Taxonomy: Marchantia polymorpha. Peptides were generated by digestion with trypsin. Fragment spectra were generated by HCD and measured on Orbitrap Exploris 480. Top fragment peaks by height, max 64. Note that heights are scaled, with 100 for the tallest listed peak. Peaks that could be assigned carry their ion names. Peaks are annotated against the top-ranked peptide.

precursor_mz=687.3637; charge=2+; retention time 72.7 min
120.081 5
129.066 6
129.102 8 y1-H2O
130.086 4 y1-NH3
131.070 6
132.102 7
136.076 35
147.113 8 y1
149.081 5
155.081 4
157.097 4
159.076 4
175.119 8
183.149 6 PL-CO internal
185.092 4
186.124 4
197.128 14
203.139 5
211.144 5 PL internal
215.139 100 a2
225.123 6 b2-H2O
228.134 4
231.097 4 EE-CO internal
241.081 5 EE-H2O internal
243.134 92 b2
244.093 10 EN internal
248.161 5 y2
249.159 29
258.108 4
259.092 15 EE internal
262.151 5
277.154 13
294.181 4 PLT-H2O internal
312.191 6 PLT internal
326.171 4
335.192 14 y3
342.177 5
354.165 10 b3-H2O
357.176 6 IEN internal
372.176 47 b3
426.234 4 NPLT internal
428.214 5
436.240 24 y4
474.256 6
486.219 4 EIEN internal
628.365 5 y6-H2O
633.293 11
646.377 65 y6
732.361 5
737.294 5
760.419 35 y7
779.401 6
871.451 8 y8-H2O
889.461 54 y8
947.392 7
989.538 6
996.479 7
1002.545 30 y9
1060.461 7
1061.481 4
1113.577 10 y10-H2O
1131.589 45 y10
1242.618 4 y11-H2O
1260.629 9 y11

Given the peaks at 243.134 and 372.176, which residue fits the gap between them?
Gap of 129.042 observed, consistent with residue mass 129.043 for glutamate (E).

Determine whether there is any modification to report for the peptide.
The answer is no.

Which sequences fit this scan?
LEEIENPLTSTK
Estimated confidence: 0.90

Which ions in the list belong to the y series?
y1, y2, y3, y4, y6, y7, y8, y9, y10 and y11.

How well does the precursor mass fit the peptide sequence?
The calculated m/z is 687.3616, so the error is +3.1 ppm.